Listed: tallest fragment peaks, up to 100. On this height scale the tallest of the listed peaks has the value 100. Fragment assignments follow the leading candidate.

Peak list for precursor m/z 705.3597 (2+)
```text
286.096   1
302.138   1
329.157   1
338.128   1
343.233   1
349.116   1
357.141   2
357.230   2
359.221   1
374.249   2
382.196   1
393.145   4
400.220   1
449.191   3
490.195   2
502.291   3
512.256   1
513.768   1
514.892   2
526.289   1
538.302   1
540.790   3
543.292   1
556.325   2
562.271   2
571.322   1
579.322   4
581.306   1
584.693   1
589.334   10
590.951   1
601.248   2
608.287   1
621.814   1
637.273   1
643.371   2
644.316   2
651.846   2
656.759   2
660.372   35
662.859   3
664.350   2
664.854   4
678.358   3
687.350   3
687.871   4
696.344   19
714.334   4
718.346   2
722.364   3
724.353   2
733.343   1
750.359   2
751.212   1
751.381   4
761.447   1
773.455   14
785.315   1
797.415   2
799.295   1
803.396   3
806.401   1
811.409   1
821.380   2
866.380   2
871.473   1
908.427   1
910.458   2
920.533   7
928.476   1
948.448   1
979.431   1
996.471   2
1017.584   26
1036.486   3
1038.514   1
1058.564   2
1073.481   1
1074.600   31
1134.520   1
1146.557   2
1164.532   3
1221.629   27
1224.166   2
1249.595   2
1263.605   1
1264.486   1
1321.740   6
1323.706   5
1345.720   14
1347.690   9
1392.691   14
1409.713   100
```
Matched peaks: y3 = 374.249, b4 = 393.145, int IASQ = 400.220, int M[Oxidation]GPF = 449.191, b5 = 490.195, y4 = 502.291, y5-H2O = 571.322, y5 = 589.334, b6 = 637.273, y6 = 660.372, parent-H2O++ = 696.344, b7 = 750.359, y7 = 773.455, b8-H2O = 803.396, b8 = 821.380, b9 = 908.427, y8 = 920.533, y9 = 1017.584, b10 = 1036.486, y10 = 1074.600, b11 = 1164.532, y11 = 1221.629, b12 = 1263.605, parent = 1409.713
Suggested sequence: STM[Oxidation]GPFIASQQVK, 99%
Molecular formula: C61H100N16O20S | Monoisotopic mass: 1408.7021 Da | Error: +2.0 ppm | Bond coverage: 11 of 12 | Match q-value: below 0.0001 | From protein: Proteasome subunit beta (AM587_10002159, W2HU14) | Position in protein: 102-114 | Species: Phytophthora nicotianae | Order taken from the database: S1-T2

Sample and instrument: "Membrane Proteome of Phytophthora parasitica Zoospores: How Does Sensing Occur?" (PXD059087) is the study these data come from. The sample material stems from Phytophthora nicotianae. The sample: material: zoospore flagella membrane fraction; time: zoospore stage; medium: V8 liquid medium, then 2% water agar for 7 days, zoospores released in water; extract: membrane-enriched (Mem-PER), SDS-PAGE gel band in-gel tryptic digest. The protease here was trypsin. Spectrometer: timsTOF Pro.